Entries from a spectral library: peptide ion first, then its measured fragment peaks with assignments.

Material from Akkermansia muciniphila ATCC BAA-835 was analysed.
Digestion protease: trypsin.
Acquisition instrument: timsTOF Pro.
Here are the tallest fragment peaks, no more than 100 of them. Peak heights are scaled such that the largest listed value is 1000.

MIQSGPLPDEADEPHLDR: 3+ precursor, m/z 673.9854
    [199.073,30]
    [200.113,26]
    [217.136,127] a2
    [237.095,20]
    [245.134,17] b2
    [273.120,22] y2-17
    [290.150,27] y2
    [319.673,37]
    [327.204,85]
    [332.147,20]
    [342.127,64] int(PDE)
    [353.135,23]
    [353.144,25]
    [353.155,27]
    [355.196,36] int(SGPL)
    [371.174,53]
    [373.191,206] b3
    [374.188,31]
    [403.226,92] y3
    [413.164,18] int(PDEA)
    [431.861,18]
    [432.222,24] a4
    [438.233,127]
    [460.220,116] b4
    [461.210,45]
    [466.230,77]
    [466.250,28]
    [476.725,66] y8^2+
    [482.190,32]
    [483.257,22]
    [497.141,18]
    [499.230,83] b5-18
    [502.907,17]
    [517.241,112] b5
    [520.910,19]
    [529.193,39]
    [540.288,64] y4
    [541.249,55] y9^2+
    [544.223,18]
    [557.732,20]
    [567.287,27]
    [575.268,56]
    [580.303,19]
    [581.274,17]
    [586.108,29]
    [587.262,21]
    [597.333,21]
    [598.762,24] y10^2+
    [599.267,31] y10^2+ M+1
    [606.966,24]
    [611.648,18]
    [614.286,45] b6
    [617.283,20]
    [630.308,35] y17^3+
    [634.295,26]
    [637.339,177] y5
    [638.783,43] y11-17^2+
    [643.802,17]
    [652.639,18]
    [653.759,20]
    [657.235,73] int(PDEADE)
    [662.651,18]
    [667.964,18]
    [675.782,29]
    [677.027,18]
    [677.815,24]
    [687.290,30]
    [694.798,32]
    [695.333,43]
    [696.316,44]
    [699.389,21]
    [700.385,27]
    [727.375,56] b7
    [766.378,110] y6
    [775.305,20]
    [807.348,20]
    [815.878,47] y15-17^2+
    [824.361,37]
    [880.386,33]
    [881.414,28] y7
    [888.404,182] y16^2+
    [899.976,18]
    [952.443,96] y8
    [956.494,20]
    [1010.433,21]
    [1081.487,28] y9
    [1281.574,44]
    [1293.557,48]
    [1293.566,1000] y11
    [1406.653,100] y12
    [1503.701,448] y13
    [1506.708,51]
    [1560.722,504] y14
    [1647.762,456] y15
    [1757.787,389]
    [1757.810,397] y16-18
    [1775.808,361]
    [1775.817,809] y16
    [2001.929,149]
    [2019.938,531] p
Match confidence: very strong, 99%

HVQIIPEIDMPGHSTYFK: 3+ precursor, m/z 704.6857
    [227.103,16]
    [237.134,18] b2
    [292.135,11]
    [304.165,17]
    [317.217,18]
    [366.174,14]
    [391.693,11] y6^2+
    [403.701,13]
    [430.189,20]
    [455.211,90] int(PEID)
    [468.719,47]
    [471.302,12]
    [475.243,13]
    [476.237,11]
    [478.278,68] b4
    [505.258,14]
    [516.324,12]
    [545.752,14]
    [558.289,14] y4
    [560.770,12]
    [561.186,13]
    [563.372,37]
    [564.256,14]
    [565.263,14]
    [585.313,12]
    [591.361,246] b5
    [591.760,12] y10^2+
    [605.306,15]
    [608.284,11]
    [608.330,13]
    [613.817,11]
    [619.006,12]
    [631.788,14]
    [633.010,18]
    [635.340,14]
    [645.318,43] y5
    [649.812,54]
    [652.247,11]
    [654.002,11]
    [663.804,11]
    [673.282,15]
    [679.247,11]
    [680.914,22]
    [683.389,13]
    [683.658,11]
    [684.192,13]
    [688.307,14]
    [688.772,15]
    [689.989,13]
    [690.791,15]
    [696.228,15]
    [698.329,20]
    [698.647,16]
    [699.023,18]
    [707.329,18]
    [721.384,21]
    [725.865,11]
    [734.278,17]
    [752.315,12]
    [752.358,14]
    [753.825,12]
    [757.378,14]
    [774.295,19]
    [775.329,13]
    [780.373,13]
    [790.842,16]
    [792.453,12]
    [805.461,12]
    [815.450,11]
    [817.453,65] b7
    [857.936,13]
    [893.476,16]
    [894.285,12]
    [908.448,13]
    [918.450,20] y8-18
    [920.408,11]
    [930.963,13]
    [936.450,157]
    [936.459,57] y8
    [937.986,31]
    [938.463,80] y16^2+
    [942.477,11]
    [969.960,27]
    [979.503,12]
    [980.451,18]
    [983.981,20]
    [989.505,12]
    [1045.564,16] b9
    [1047.565,20]
    [1067.493,69] y9
    [1080.484,11]
    [1174.586,12]
    [1184.520,19]
    [1250.597,12]
    [1409.590,97]
    [1521.698,99] y13
    [1750.882,32]
    [1897.009,33]
    [2110.130,46]
    [2112.052,1000] p
Match confidence: very strong, 99%

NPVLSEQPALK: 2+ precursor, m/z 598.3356
    [212.104,33] b2
    [252.132,45]
    [260.093,11]
    [260.200,18] y2
    [266.152,20]
    [277.118,20]
    [282.173,21]
    [292.202,16]
    [293.160,28] b3-18
    [294.144,142] b3-17
    [310.212,13] int(PVL)
    [311.171,349] b3
    [312.161,15]
    [320.196,59]
    [331.235,10] y3
    [345.137,11] int(SEQ)
    [379.229,12]
    [396.262,31] a4
    [407.228,94] b4-17
    [408.213,10]
    [411.228,16]
    [424.255,146] b4
    [426.195,15] int(EQPA)
    [428.285,245] y4
    [435.225,11]
    [436.222,18]
    [476.252,20]
    [483.787,12] y9-18^2+
    [484.224,16]
    [494.260,36] b5-17
    [511.284,55] b5
    [513.233,10]
    [514.237,14]
    [518.267,13]
    [525.208,10]
    [525.281,21]
    [538.323,51]
    [541.292,23]
    [541.315,330] y10^2+
    [546.248,14]
    [546.306,20]
    [556.346,64] y5
    [564.262,13]
    [573.300,12]
    [580.812,93]
    [589.327,144] p-18^2+
    [605.274,16]
    [622.317,33] b6-18
    [623.298,14] b6-17
    [626.310,47]
    [638.276,16]
    [640.327,46] b6
    [654.343,22] int(PVLSEQ)
    [657.361,23]
    [666.376,16]
    [677.360,33]
    [683.384,12]
    [685.385,196] y6
    [725.382,13]
    [734.337,21]
    [739.397,30]
    [745.382,31]
    [751.366,18] b7-17
    [754.406,34] y7-18
    [768.384,40] b7
    [772.416,769] y7
    [773.384,12]
    [822.436,11]
    [867.487,31] y8-18
    [885.501,617] y8
    [915.432,12]
    [934.463,50]
    [957.530,12]
    [958.538,14]
    [966.565,22] y9-18
    [984.566,41]
    [984.571,130] y9
    [1031.532,11]
    [1049.532,18]
    [1081.623,478] y10
    [1101.591,57]
    [1119.599,68]
    [1133.605,27]
    [1160.611,192]
    [1177.642,292]
    [1195.665,1000] p
    [1196.620,232]
Match confidence: very strong, 99%

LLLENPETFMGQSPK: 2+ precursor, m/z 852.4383
    [212.106,20]
    [227.175,71] b2
    [243.131,25] int(LE)
    [244.095,11]
    [244.174,15]
    [265.190,12]
    [273.124,12]
    [279.171,19]
    [280.179,16]
    [323.139,11]
    [328.148,14] int(PET)
    [331.194,141] y3
    [340.260,66] b3
    [341.277,13]
    [356.215,49] int(LLE)
    [357.168,40]
    [357.178,80] int(LEN)
    [369.207,10]
    [387.151,11]
    [408.144,24]
    [424.280,17]
    [430.159,11]
    [441.306,55] a4
    [445.248,12]
    [451.287,11] b4-18
    [452.249,19]
    [469.299,177] b4
    [470.187,15] int(ENPE)
    [470.257,97] int(LLEN)
    [484.228,12]
    [495.337,25]
    [496.309,14]
    [498.249,12]
    [516.277,159] y5
    [535.218,11]
    [538.323,77]
    [548.268,12]
    [549.310,12]
    [555.350,64] a5
    [556.340,16]
    [561.269,50] y10^2+
    [565.320,100]
    [567.311,12]
    [571.248,11]
    [571.391,12]
    [583.343,276] b5
    [583.729,12]
    [609.776,24] y11-17^2+
    [611.284,11]
    [619.313,13]
    [647.316,125] y6
    [661.353,11]
    [663.357,12]
    [663.375,10] b6-17
    [666.579,12]
    [674.304,12] y12-17^2+
    [680.399,25] b6
    [682.808,14] y12^2+
    [684.311,45]
    [713.325,17]
    [730.838,53] y13-17^2+
    [739.319,15]
    [739.650,15]
    [752.471,11]
    [770.342,10]
    [777.864,12]
    [792.319,10]
    [794.370,31]
    [794.385,119] y7
    [794.414,12]
    [795.888,25] y14^2+
    [809.444,35] b7
    [816.377,12]
    [829.920,12]
    [843.479,12]
    [844.803,13]
    [865.470,14]
    [869.396,16]
    [878.369,18]
    [895.436,82] y8
    [897.428,34]
    [909.429,13]
    [1006.468,16] y9-18
    [1025.481,11]
    [1039.545,11] b9-18
    [1121.527,320] y10
    [1235.572,108] y11
    [1235.578,64]
    [1330.566,32]
    [1364.613,58] y12
    [1477.694,284] y13
    [1589.759,81]
    [1669.817,25]
    [1685.831,130]
    [1687.829,154]
    [1703.858,1000] p
Match confidence: very strong, 99%

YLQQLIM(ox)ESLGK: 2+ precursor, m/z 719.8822
    [204.141,38]
    [228.177,37]
    [229.155,32]
    [240.093,42]
    [240.100,49]
    [240.108,31]
    [249.158,212] a2
    [249.165,155]
    [264.094,32]
    [277.154,124] b2
    [300.191,38] y3-17
    [317.211,46]
    [317.221,69] y3
    [346.107,42]
    [353.179,79]
    [355.194,54]
    [355.231,31] int(QLI)
    [357.181,36]
    [380.133,31]
    [385.674,32]
    [390.170,33] int(IM(ox)E)
    [404.250,92] y4
    [405.212,250] b3
    [407.221,33]
    [408.217,40]
    [422.240,59]
    [430.241,49]
    [438.274,45]
    [453.755,62] y8^2+
    [459.196,40]
    [465.280,43]
    [477.266,38]
    [506.281,85]
    [516.246,138] b4-17
    [517.781,39] y9^2+
    [526.239,33]
    [526.776,43]
    [533.269,166] b4
    [533.289,170] y5
    [534.292,178]
    [558.308,40]
    [563.290,126]
    [572.273,32]
    [572.806,430] y10-18^2+
    [573.299,467] y10-17^2+
    [575.335,31]
    [581.811,171] y10^2+
    [584.326,33]
    [596.376,38]
    [597.281,49]
    [601.335,33]
    [610.330,34]
    [616.324,33] y6-64
    [618.347,57]
    [619.364,67]
    [621.330,34]
    [629.286,33]
    [629.331,97] b5-17
    [638.357,107] y11^2+
    [644.372,34]
    [646.354,242] b5
    [663.376,43]
    [679.368,60]
    [680.324,1000] y6
    [684.353,30]
    [687.881,49] p-64^2+
    [688.881,53]
    [692.347,33]
    [701.344,46]
    [702.373,30]
    [710.311,34]
    [711.311,54]
    [713.419,34]
    [717.828,30]
    [729.406,135]
    [733.322,35]
    [742.402,30] b6-17
    [743.333,31]
    [746.405,68]
    [760.439,44]
    [775.404,118] y7-18
    [793.406,625] y7
    [803.378,36]
    [811.364,41]
    [824.403,36]
    [859.487,78]
    [873.464,33]
    [906.467,77] b7
    [906.494,319] y8
    [970.551,39] y9-64
    [1016.528,79] y9-18
    [1034.547,297] y9
    [1080.583,38]
    [1080.607,92]
    [1127.573,164]
    [1145.585,55] y10-17
    [1162.614,495] y10
    [1368.689,93]
    [1421.733,495]
    [1438.754,939] p
Match confidence: very strong, 99%